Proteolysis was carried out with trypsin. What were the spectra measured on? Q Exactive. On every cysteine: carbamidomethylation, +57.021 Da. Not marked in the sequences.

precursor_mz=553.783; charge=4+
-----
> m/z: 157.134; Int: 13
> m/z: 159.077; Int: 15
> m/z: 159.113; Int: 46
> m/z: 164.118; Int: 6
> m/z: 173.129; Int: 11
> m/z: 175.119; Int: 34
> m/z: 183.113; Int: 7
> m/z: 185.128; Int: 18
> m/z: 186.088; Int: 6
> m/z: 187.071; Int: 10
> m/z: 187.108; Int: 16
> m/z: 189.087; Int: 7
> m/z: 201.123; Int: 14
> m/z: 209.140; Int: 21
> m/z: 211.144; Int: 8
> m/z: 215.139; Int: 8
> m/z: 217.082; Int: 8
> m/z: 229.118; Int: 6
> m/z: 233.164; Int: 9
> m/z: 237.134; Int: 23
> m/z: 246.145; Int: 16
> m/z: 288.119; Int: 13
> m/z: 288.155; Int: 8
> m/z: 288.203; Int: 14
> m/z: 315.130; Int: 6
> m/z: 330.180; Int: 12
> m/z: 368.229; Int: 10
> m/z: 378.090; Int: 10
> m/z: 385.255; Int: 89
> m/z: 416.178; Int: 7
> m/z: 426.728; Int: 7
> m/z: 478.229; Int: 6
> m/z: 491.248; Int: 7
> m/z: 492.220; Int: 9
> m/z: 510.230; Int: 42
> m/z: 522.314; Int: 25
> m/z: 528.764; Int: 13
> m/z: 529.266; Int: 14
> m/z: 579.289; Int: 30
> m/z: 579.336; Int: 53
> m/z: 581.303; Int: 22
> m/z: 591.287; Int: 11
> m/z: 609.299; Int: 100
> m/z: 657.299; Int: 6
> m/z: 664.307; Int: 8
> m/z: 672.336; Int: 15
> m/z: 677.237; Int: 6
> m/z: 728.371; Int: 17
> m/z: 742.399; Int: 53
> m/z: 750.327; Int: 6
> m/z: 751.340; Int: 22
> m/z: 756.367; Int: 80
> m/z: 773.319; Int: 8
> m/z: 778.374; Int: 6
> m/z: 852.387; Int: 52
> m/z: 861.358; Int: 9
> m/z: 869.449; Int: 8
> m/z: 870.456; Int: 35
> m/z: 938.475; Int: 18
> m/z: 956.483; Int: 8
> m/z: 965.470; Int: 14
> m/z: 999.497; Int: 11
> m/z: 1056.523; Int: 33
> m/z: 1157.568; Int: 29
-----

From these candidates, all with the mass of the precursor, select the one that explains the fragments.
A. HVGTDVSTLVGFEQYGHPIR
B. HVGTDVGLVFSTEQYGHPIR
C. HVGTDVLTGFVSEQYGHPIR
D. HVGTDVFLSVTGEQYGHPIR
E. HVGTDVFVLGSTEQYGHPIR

Candidate D.

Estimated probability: 99%
Peaks accounted for: 175.119 -> y1 | 288.203 -> y2 | 385.255 -> y3 | 522.314 -> y4 | 579.336 -> y5 | 742.399 -> y6 | 870.456 -> y7 | 999.497 -> y8 | 1056.523 -> y9 | 528.764 -> y9^2+ | 1157.568 -> y10 | 579.289 -> y10^2+ | 672.336 -> y12^2+ | 237.134 -> b2 | 510.230 -> b5 | 609.299 -> b6 | 756.367 -> b7 | 869.449 -> b8 | 956.483 -> b9 | 368.229 -> y3-NH3 | 491.248 -> y8-H2O^2+ | 492.220 -> b5-H2O | 591.287 -> b6-H2O | 938.475 -> b9-H2O | 209.140 -> a2 | 581.303 -> a6 | 728.371 -> a7 | 159.077 -> internal GT | 159.113 -> internal SV-CO | 173.129 -> internal LS-CO | 183.113 -> internal LS-H2O | 187.071 -> internal GE | 187.108 -> internal SV | 189.087 -> internal TD-CO | 201.123 -> internal LS | 211.144 -> internal PI | 217.082 -> internal TD | 288.119 -> internal TGE | 288.155 -> internal SVT | 315.130 -> internal GEQ | 416.178 -> internal TGEQ | 529.266 -> y9^2+ 13C